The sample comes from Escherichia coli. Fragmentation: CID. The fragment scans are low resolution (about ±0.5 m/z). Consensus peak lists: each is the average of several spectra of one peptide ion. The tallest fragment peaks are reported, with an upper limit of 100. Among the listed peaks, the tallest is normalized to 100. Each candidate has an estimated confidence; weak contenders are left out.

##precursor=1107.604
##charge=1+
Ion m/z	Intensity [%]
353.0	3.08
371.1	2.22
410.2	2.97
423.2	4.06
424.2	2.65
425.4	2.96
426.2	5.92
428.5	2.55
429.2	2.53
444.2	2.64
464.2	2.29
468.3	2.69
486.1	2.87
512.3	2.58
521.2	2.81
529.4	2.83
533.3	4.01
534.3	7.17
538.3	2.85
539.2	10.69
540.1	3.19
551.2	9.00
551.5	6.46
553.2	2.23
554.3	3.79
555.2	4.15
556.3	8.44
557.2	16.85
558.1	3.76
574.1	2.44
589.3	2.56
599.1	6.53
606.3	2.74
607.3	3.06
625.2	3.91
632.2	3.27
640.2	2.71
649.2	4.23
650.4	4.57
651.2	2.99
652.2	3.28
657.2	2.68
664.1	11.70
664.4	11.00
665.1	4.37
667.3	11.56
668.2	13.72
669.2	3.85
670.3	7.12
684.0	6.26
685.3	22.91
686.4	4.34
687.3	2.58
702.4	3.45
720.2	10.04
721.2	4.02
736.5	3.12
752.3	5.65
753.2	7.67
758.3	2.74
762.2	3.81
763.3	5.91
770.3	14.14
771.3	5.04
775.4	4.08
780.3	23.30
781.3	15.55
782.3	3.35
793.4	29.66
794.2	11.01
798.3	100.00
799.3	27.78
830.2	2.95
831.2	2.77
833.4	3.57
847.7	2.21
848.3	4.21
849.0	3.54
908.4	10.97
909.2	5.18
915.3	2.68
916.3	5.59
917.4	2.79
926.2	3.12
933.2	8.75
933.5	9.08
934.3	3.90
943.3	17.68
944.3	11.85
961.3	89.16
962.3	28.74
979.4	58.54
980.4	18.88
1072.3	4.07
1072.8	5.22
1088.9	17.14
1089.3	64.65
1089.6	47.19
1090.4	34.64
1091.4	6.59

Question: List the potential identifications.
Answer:
- KADEIQIYK: confident, 99%

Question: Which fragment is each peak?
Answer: 551.2: y4, 664.4: y5, 793.4: y6, 908.4: y7, 979.4: y8, 557.2: b5, 685.3: b6, 798.3: b7, 961.3: b8, 539.2: b5-H2O, 667.3: b6-H2O, 780.3: b7-H2O, 770.3: a7, 933.5: a8, 1089.6: p-H2O, 540.1: b5-H2O isotope, 558.1: b5 isotope, 686.4: b6 isotope, 799.3: b7 isotope, 962.3: b8 isotope, 980.4: y8 isotope

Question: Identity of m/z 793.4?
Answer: m/z 793.4 is identified as y6, representing the last 6 residues (EIQIYK), charge 1+.

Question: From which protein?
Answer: Glutamine synthetase (glnA, P0A9C5), residues 232 to 240.

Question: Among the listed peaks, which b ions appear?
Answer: b5, b6, b7 and b8.